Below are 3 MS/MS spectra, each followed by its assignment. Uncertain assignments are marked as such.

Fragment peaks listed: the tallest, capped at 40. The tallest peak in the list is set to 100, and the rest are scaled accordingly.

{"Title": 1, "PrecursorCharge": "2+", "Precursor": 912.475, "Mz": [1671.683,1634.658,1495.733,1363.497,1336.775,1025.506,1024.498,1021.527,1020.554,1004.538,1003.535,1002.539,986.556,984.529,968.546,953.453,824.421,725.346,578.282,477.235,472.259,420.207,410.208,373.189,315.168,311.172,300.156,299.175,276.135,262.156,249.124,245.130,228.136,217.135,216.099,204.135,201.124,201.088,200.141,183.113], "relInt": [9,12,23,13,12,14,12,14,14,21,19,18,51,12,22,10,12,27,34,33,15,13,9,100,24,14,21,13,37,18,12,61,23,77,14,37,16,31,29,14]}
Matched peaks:
b2-H2O 183.11
b2 201.12
y2 204.14
QVA internal 299.18
VAE internal 300.16
b3-H2O 311.17
y3-H2O 315.17
QPF internal 373.19
y4 420.21
PFQV internal 472.26
y5 477.24
y6 578.28
y7 725.35
y8 824.42
y9 953.45
y10 1024.50
y10+i 1025.51
y14 1495.73
Candidate peptides:
1. LSQPFQVAEVFTGSEGK, probability 99%
Backbone bonds with an ion: 10 of 16

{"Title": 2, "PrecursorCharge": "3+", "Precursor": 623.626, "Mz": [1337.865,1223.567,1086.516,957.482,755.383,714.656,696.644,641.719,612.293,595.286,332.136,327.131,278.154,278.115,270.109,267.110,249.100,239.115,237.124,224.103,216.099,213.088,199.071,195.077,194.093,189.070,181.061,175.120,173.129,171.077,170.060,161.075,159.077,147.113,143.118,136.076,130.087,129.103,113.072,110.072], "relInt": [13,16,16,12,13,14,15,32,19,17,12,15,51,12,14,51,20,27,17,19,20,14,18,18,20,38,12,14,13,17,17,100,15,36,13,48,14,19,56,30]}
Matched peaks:
imm(H) 110.07
y1-H2O 129.10
y1-NH3 130.09
imm(Y) 136.08
y1 147.11
SA internal 159.08
a2 161.08
b2 189.07
SAG internal 216.10
HE-CO internal 239.12
HE-H2O internal 249.10
HE internal 267.11
YN internal 278.12
y2 278.15
y10^2 612.29
y6 755.38
y8 957.48
y9 1086.52
y10 1223.57
Candidate peptides:
1. GMESAGIHETTYNSIMK, probability 80%
2. GMESAGLHETTYNSIMK, probability 10%

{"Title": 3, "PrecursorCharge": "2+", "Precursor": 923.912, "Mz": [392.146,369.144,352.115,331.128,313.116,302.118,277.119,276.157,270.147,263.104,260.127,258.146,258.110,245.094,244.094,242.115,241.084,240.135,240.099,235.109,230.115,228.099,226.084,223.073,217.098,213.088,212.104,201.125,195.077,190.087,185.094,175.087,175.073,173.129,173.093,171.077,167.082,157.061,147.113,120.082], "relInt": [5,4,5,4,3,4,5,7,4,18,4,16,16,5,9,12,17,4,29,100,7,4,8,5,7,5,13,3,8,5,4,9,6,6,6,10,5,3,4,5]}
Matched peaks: -
Candidate peptides: no peptide assigned

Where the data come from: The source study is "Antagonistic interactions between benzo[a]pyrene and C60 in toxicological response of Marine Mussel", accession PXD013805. The specimen is from Mytilus galloprovincialis. Sample conditions: material: digestive gland. Digest: trypsin. Spectra from LTQ Orbitrap Velos.